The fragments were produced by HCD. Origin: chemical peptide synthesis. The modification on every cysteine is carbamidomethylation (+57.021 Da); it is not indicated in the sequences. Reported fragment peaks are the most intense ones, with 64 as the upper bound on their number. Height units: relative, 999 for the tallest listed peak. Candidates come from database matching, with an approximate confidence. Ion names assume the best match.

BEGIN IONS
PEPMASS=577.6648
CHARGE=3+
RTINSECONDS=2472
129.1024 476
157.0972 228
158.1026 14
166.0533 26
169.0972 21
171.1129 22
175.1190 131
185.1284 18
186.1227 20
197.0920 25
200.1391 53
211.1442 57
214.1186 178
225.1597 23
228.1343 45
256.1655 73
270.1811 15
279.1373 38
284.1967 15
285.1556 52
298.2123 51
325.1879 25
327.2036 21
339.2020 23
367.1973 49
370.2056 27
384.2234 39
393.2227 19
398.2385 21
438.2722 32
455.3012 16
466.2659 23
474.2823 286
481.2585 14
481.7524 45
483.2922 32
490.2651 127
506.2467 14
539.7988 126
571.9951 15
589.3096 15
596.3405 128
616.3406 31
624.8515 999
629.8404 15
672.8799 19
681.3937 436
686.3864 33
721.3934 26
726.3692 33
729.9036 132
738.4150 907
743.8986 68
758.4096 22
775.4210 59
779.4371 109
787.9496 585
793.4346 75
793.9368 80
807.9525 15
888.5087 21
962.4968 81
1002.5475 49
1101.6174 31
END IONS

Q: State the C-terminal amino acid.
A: It is arginine (R).

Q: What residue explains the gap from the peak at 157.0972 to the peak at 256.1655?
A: They sit 99.0683 apart, and that matches valine (V) (residue mass 99.0684).

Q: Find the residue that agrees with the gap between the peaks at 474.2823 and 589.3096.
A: The gap equals 115.0273 and corresponds to aspartate (D), which has a residue mass of 115.0269.

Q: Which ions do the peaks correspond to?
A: {"y1": 175.1190, "y3": 474.2823, "y4": 589.3096, "y5": 726.3692, "y7^2": 490.2651, "y8^2": 539.7988, "y9^2": 596.3405, "y10^2": 624.8515, "y11^2": 681.3937, "y12^2": 738.4150, "y13^2": 787.9496, "b2": 157.0972, "b3": 256.1655, "b4": 370.2056, "b5": 483.2922, "y7-17": 962.4968, "y7-18^2": 481.2585, "y7-17^2": 481.7524, "y10-17^2": 616.3406, "y11-17^2": 672.8799, "y12-17^2": 729.9036, "y13-17^2": 779.4371, "b5-17": 466.2659, "a2": 129.1024, "a5": 455.3012, "precursor-17^3": 571.9951, "internal LG": 171.1129, "internal VN-28": 186.1227, "internal NL-28": 200.1391, "internal VN": 214.1186, "internal NL": 228.1343, "internal GLV": 270.1811, "internal LGL": 284.1967, "internal NLG": 285.1556, "internal VNL": 327.2036, "internal VNLG": 384.2234, "internal NLGL": 398.2385, "internal PRHD": 506.2467, "b2 iso1": 158.1026}

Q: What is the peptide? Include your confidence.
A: GVVNLGLVPRHDWLR (99%)